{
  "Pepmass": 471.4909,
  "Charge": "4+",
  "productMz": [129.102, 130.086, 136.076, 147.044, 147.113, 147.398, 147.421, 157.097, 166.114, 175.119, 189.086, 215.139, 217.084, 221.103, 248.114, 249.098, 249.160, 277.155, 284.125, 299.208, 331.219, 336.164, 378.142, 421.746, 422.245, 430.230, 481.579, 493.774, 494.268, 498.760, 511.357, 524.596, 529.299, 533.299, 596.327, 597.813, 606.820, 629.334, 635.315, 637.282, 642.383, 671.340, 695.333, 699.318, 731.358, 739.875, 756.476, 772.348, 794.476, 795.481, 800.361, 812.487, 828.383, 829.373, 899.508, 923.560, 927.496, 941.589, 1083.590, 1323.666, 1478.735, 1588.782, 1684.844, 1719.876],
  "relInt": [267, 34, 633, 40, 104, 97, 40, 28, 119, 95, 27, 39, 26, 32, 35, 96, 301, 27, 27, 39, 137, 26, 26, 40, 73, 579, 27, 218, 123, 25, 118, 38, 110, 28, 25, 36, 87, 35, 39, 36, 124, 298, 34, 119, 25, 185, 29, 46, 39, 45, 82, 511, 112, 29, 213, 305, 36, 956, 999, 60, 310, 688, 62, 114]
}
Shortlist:
1) YLQHEEPSGPVVTDRR	0.99
Monoisotopic mass: 1881.9333 Da; Intensity explained: 51%; Cleavages seen: 11 of 15; Measured neutral mass: 1881.934 Da; Stretches of unproven order: P10-D14
Ions assigned: 136.076 (Imm-Y), 166.114 (y(2)++), 175.119 (y(1)+), 189.086 (int(TD-CO)), 217.084 (int(TD)), 249.160 (a(2)+), 277.155 (b(2)+), 331.219 (y(2)+), 336.164 (b(5)++), 421.746 (y(7)++), 493.774 (y(9)++), 533.299 (y(10)-H2O++), 597.813 (y(11)-H2O++), 606.820 (y(11)++), 629.334 (y(5)-NH3+), 671.340 (y(12)++), 731.358 (y(13)-NH3++), 739.875 (y(13)++), 800.361 (b(6)+), 899.508 (y(8)+), 1083.590 (y(10)+), 1323.666 (y(12)-H2O+), 1478.735 (y(13)+), 1588.782 (y(14)-H2O+), 1719.876 (y(15)+)

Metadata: The study covers Spodoptera frugiperda and Trichoplusia ni. Recorded for this sample: strain: High Five; material: cells; extract: tryptic peptides, high pH reversed-phase prefractionated; method: MaxQuant Andromeda peak list, HCD FTMS. Protease: trypsin. The peak lists were processed by MaxQuant, which moves fragments of known charge to their 1+ m/z.